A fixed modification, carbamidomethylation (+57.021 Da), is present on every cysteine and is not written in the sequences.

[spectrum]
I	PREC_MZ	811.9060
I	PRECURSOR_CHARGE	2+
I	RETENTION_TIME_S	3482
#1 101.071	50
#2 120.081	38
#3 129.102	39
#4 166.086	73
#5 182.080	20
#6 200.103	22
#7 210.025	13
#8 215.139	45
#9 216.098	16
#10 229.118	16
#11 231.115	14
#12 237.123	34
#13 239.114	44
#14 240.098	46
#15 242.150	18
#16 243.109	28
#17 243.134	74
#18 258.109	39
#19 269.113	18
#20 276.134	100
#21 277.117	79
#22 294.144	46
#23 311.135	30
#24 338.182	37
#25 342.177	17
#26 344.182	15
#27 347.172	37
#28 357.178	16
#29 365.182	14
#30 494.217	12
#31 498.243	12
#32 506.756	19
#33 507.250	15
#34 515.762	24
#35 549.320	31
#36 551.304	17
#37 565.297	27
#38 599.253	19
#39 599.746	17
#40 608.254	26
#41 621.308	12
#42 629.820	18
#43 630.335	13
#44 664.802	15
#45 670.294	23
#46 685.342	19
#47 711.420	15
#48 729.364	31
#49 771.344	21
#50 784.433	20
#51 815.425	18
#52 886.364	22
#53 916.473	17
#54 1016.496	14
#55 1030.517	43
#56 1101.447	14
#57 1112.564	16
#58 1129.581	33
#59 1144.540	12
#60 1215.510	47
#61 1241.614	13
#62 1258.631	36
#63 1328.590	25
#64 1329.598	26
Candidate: LETSAKNATNVEQAF
Conf.: near certain
Molecular formula: C69H111N19O26; Backbone bonds with an ion: 9 of 14; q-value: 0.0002
Fragment assignments:
imm. Q	101.07
imm. F	120.08
y(1)	166.09
a(2)	215.14
y(2)	237.12
b(2)	243.13
b(3)	344.18
y(3)-H2O	347.17
internal VEQ	357.18
y(3)	365.18
b(10)-H2O++	506.76
b(10)-NH3++	507.25
b(10)++	515.76
b(11)++	565.30
b(12)-NH3++	621.31
b(12)++	629.82
b(14)++	729.36
b(8)	815.43
b(9)	916.47
b(10)	1030.52
b(11)-NH3	1112.56
b(11)	1129.58
b(12)	1258.63
Likely interfering peptide: THVTCATDTNNIQF/2 at m/z 811.37, with b(2) 239.11, y(2) 294.14, b(3) 338.18, b(6) 670.29, b(7) 771.34, b(11) 1215.51, b(12) 1328.59

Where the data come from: This sample is of Homo sapiens origin. Conditions of this sample: material: prefrontal cortex, sarkosyl-insoluble filament extract; clinical group: FTLD-TDP type C; extract: sarkosyl-insoluble, chymotrypsin digest; fraction: 2. The protease used was chymotrypsin. These are HCD spectra acquired on Q Exactive Plus.